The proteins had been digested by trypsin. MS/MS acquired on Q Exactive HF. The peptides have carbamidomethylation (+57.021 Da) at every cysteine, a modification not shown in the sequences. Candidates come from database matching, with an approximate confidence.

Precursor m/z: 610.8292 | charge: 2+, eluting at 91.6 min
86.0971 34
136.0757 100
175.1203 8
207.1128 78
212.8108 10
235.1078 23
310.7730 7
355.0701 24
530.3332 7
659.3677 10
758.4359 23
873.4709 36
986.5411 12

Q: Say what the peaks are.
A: 175.1203 [y1 +R] | 530.3332 [y4 +EII] | 659.3677 [y5 +E] | 758.4359 [y6 +V] | 873.4709 [y7 +D] | 986.5411 [y8 +L] | 235.1078 [b2 +AY] | 207.1128 [a2] | 86.0971 [L/I immonium] | 136.0757 [Y immonium]

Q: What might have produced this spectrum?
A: AYLDVEEIIR (99%)

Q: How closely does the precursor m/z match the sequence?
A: The calculated value is m/z 610.8297, and the resulting error is -0.8 ppm.

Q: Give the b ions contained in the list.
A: b2.

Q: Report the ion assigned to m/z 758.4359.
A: Peak m/z 758.4359 -> y6: the last 6 residues (VEEIIR), charge 1+.